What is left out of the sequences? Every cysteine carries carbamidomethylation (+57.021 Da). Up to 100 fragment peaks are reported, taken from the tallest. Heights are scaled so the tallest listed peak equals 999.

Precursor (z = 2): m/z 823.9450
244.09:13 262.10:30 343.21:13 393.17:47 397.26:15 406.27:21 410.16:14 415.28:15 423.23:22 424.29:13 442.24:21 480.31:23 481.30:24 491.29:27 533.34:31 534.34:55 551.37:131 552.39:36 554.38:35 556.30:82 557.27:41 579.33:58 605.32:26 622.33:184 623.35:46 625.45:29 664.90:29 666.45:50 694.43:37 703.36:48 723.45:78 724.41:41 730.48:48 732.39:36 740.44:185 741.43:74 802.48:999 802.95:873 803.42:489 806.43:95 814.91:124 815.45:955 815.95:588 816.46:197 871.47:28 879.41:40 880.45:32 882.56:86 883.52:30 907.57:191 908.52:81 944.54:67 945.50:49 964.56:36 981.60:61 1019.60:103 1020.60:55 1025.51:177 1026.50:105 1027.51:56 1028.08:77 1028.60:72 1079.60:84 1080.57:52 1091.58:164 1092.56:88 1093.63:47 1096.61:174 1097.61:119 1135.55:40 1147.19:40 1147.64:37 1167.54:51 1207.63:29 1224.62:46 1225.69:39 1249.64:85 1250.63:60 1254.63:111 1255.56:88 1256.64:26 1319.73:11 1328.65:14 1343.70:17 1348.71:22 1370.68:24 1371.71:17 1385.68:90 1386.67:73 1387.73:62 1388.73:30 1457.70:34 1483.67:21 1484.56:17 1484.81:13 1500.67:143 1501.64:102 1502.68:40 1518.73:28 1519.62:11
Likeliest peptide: (carb)-RQILADAAVDQYIK
How sure: weak
Measured neutral mass: 1645.875 Da
Fragment assignments: 533.34 y4-H2O; 534.34 y4-NH3; 551.37 y4; 552.39 y4 iso1; 554.38 b4; 625.45 b5; 666.45 y5; 723.45 b6-NH3; 740.44 b6; 741.43 b6 iso1; 814.91 p-H2O 2+; 882.56 b8; 883.52 b8 iso1; 907.57 y8; 908.52 y8 iso1; 964.56 b9-NH3; 981.60 b9; 1079.60 b10-NH3; 1080.57 b10-NH3 iso1; 1096.61 b10; 1097.61 b10 iso1; 1207.63 b11-NH3; 1224.62 b11; 1225.69 b11 iso1; 1370.68 b12-NH3; 1371.71 b12-NH3 iso1; 1387.73 b12; 1388.73 b12 iso1; 1500.67 b13; 1501.64 b13 iso1

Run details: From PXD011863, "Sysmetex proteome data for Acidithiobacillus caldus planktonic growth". Sampled organism(s): Acidithiobacillus caldus. Experimental condition: material: planktonic cells. Peptides were generated by digestion with trypsin. Run on LTQ Orbitrap Elite. Fragments were measured at unit resolution, so match them within 0.5 m/z.